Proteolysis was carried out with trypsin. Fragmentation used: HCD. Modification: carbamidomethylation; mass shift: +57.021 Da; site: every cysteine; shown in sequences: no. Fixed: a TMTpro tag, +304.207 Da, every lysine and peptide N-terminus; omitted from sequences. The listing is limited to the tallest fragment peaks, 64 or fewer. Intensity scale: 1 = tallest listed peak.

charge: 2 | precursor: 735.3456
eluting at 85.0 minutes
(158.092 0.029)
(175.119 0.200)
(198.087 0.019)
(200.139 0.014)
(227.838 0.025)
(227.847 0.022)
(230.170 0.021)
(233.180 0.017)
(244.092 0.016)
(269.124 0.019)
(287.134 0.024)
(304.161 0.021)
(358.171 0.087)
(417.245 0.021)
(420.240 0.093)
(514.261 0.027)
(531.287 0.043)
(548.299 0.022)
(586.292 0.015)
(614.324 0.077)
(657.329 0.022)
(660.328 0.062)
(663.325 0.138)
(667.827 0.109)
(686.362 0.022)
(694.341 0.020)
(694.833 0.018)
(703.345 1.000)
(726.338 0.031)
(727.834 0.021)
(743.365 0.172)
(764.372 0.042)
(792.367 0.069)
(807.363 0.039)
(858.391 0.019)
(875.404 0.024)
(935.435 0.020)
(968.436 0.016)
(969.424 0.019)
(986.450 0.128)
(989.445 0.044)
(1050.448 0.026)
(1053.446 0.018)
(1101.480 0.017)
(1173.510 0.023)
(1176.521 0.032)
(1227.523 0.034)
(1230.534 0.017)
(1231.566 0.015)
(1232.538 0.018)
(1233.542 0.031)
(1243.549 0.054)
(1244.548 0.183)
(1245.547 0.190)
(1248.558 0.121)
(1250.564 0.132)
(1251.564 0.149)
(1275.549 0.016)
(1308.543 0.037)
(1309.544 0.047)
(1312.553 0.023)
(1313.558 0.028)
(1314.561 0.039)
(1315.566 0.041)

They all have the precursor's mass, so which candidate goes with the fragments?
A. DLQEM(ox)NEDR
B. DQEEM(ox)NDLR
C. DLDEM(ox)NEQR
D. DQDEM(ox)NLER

It's D: DQDEM(ox)NLER.

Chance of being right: 99%
Ion assignments:
mz,ion
158.092,y(1)-NH3
175.119,y(1)
287.134,y(2)-NH3
304.161,y(2)
417.245,y(3)
420.240,b(1)
514.261,y(4)-NH3
531.287,y(4)
548.299,b(2)
614.324,y(5)-CH4SO
663.325,b(3)
703.345,parent-CH4SO(2+)
726.338,parent-H2O(2+)
743.365,y(6)-CH4SO
764.372,a(4)
792.367,b(4)
807.363,y(6)
858.391,y(7)-CH4SO
875.404,b(5)-CH4SO
986.450,y(8)-CH4SO
989.445,b(6)-CH4SO
1050.448,y(8)
1053.446,b(6)
1231.566,b(8)-CH4SO